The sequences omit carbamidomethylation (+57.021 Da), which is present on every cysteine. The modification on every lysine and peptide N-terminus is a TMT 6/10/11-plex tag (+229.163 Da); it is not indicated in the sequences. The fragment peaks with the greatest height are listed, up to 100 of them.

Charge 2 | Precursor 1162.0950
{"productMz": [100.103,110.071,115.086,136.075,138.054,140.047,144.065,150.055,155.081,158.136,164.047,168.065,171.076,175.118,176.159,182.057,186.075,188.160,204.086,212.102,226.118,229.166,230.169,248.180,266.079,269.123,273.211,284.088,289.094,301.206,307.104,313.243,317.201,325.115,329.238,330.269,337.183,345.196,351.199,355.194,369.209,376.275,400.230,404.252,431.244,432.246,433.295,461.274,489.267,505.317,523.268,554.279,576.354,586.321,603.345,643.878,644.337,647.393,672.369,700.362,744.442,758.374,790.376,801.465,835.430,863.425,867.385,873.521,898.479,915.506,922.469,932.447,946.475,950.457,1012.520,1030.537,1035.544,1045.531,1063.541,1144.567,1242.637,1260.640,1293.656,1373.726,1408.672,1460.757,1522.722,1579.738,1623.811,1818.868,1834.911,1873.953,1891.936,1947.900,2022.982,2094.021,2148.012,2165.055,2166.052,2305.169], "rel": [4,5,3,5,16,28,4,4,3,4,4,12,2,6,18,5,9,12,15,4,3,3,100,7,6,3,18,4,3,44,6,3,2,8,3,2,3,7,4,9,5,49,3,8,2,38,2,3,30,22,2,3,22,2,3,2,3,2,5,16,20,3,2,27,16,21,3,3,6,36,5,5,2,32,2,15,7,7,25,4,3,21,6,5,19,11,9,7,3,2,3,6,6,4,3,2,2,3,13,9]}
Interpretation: AMGPNYSIVMDNGPAAEK
Estimated confidence: confident
Modifications: only the fixed ones; Elemental formula: C95[13C]8H165N23[15N]2O31S2; Calculated mass: 2322.1754 Da; Mass error: +0.0 ppm; Matched intensity: 70%; Cleavages seen: 16 of 17; Protein: Cytosol aminopeptidase domain-containing protein (NEMVEDRAFT_v1g189660, A7SGM8); Position in protein: 387-404; Taxon: Nematostella vectensis; Order taken from the database: V9-M10
Peak identities:
| m/z | ion |
|---|---|
| 136.075 | immonium Y |
| 155.081 | int GP |
| 212.102 | int PN |
| 226.118 | int GPA |
| 230.169 | whole tag |
| 269.123 | int GPN |
| 273.211 | a1 |
| 301.206 | b1 |
| 376.275 | y1 |
| 404.252 | a2 |
| 432.246 | b2 |
| 461.274 | a3 |
| 489.267 | b3 |
| 505.317 | y2 |
| 576.354 | y3 |
| 586.321 | b4 |
| 647.393 | y4 |
| 672.369 | a5 |
| 700.362 | b5 |
| 744.442 | y5 |
| 801.465 | y6 |
| 835.430 | a6 |
| 863.425 | b6 |
| 898.479 | y7-NH3 |
| 915.506 | y7 |
| 922.469 | a7 |
| 932.447 | b7-H2O |
| 946.475 | y16 2+ |
| 950.457 | b7 |
| 1012.520 | y8-H2O |
| 1030.537 | y8 |
| 1035.544 | a8 |
| 1045.531 | b8-H2O |
| 1063.541 | b8 |
| 1242.637 | y10-H2O |
| 1260.640 | y10 |
| 1293.656 | b10 |
| 1373.726 | y11 |
| 1408.672 | b11 |
| 1460.757 | y12 |
| 1522.722 | b12 |
| 1579.738 | b13 |
| 1623.811 | y13 |
| 1818.868 | b16 |
| 1834.911 | y15 |
| 1891.936 | y16 |
| 1947.900 | b17 |
| 2022.982 | y17 |

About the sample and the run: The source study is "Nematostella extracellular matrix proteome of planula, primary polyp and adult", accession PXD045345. Derived from Nematostella vectensis. The sample: material: decellularized mesoglea (extracellular matrix). Protease for the digest: trypsin. The data come from Q Exactive.